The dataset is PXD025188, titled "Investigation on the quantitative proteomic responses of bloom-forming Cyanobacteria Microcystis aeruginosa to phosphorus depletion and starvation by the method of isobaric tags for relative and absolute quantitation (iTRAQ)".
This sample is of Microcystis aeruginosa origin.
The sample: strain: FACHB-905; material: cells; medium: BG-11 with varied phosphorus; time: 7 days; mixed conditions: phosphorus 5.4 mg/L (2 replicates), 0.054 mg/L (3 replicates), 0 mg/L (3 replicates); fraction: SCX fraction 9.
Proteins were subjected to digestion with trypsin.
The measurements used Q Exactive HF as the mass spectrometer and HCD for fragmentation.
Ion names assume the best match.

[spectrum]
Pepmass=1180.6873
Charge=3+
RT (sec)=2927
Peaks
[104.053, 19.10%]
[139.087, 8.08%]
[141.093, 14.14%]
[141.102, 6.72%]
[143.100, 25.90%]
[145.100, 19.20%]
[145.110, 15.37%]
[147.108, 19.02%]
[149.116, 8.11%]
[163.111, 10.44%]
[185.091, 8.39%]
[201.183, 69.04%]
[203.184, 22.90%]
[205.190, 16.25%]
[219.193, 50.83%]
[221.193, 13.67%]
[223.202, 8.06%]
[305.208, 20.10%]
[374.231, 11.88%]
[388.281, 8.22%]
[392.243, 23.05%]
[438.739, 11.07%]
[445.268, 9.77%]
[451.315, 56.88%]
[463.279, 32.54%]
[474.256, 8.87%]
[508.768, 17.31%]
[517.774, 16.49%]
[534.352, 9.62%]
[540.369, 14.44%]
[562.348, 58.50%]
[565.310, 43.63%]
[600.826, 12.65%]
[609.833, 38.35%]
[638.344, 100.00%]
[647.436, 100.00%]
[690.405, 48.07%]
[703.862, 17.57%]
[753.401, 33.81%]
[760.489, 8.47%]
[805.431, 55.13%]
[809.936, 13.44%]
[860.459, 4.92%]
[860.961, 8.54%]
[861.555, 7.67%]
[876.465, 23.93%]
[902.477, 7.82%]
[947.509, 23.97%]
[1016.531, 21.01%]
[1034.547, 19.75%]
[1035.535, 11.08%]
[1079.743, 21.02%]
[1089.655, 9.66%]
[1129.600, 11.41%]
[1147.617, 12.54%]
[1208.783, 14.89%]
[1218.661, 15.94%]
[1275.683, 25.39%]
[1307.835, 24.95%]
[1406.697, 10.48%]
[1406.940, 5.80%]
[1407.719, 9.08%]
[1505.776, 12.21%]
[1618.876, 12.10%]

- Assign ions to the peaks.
  451.315 = y1 +K(itraq8), 647.436 = y3 +PV, 1079.743 = y4 +K(itraq8), 540.369 = y4^2+, 1208.783 = y5 +E, 1307.835 = y6 +V, 1406.940 = y7 +V, 760.489 = y8^2+ +L, 392.243 = b1 +(itraq8)-S, 463.279 = b2 +A, 562.348 = b3 +V, 690.405 = b4 +Q, 805.431 = b5 +N(deam), 876.465 = b6 +A, 947.509 = b7 +A, 1034.547 = b8 +S, 1147.617 = b9 +I, 1218.661 = b10 +A, 1275.683 = b11 +G, 1406.697 = b12 +M, 1505.776 = b13 +V, 1618.876 = b14 +L, 445.268 = b2-18, 1016.531 = b8-18, 1129.600 = b9-18, 534.352 = a3, 104.053 = immonium M, 305.208 = cleaved tag

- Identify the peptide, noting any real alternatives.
  * (itraq8)-SAVQN(deam)AASIAGMVLTTEALVVEK(itraq8)PVK(itraq8) | 0.98

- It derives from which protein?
  Chaperonin GroEL (groEL2, B0JMZ9), residues 504 to 529.

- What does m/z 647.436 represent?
  The m/z 647.436 peak is y3, meaning the last 3 residues (PVK), charge 1+.